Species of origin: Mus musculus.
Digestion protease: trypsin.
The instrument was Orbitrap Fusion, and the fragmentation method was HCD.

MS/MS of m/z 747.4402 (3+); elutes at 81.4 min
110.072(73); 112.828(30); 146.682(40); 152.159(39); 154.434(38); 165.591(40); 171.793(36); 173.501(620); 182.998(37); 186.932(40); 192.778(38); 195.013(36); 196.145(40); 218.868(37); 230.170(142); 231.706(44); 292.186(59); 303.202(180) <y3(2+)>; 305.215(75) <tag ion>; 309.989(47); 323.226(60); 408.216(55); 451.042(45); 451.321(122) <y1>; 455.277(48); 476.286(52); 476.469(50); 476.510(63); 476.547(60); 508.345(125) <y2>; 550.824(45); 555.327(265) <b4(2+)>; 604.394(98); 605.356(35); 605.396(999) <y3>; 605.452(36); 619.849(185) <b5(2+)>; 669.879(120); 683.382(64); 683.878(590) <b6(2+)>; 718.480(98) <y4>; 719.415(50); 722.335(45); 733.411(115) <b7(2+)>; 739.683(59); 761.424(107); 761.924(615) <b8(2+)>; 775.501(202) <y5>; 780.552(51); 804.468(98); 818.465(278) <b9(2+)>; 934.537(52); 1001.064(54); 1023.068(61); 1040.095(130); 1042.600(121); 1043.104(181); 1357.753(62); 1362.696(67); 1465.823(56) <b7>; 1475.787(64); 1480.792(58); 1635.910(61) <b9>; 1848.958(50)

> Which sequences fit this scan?
(+304.21)-EK(+304.21)QDEQVGLPGK(+304.21), 99%

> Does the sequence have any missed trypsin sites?
The missed-cleavage count is 1, with no cut after K2.